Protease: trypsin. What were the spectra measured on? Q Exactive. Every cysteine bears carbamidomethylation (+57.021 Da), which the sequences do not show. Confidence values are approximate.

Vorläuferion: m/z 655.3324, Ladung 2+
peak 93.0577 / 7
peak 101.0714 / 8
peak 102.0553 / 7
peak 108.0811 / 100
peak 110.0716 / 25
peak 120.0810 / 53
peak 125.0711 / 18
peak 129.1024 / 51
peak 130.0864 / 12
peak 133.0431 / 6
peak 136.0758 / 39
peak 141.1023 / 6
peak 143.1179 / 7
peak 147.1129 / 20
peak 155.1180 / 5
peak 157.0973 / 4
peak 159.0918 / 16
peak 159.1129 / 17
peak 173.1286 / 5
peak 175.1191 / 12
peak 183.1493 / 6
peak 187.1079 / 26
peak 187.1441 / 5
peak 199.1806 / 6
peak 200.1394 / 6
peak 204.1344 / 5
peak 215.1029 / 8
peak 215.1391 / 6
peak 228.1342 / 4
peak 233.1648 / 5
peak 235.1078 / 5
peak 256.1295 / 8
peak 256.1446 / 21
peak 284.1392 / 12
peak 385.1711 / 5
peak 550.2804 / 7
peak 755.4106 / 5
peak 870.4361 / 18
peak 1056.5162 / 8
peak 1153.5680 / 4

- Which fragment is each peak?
  - y1, 147.1129
- y6, 755.4106
- y7, 870.4361
- y8, 1056.5162
- y9, 1153.5680
- b2, 157.0973
- y1-NH3, 130.0864
- a2, 129.1024
- imm F, 120.0810
- imm W, 159.0918

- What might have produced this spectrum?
  GVPWN[Deamidated]FTFNVK 98%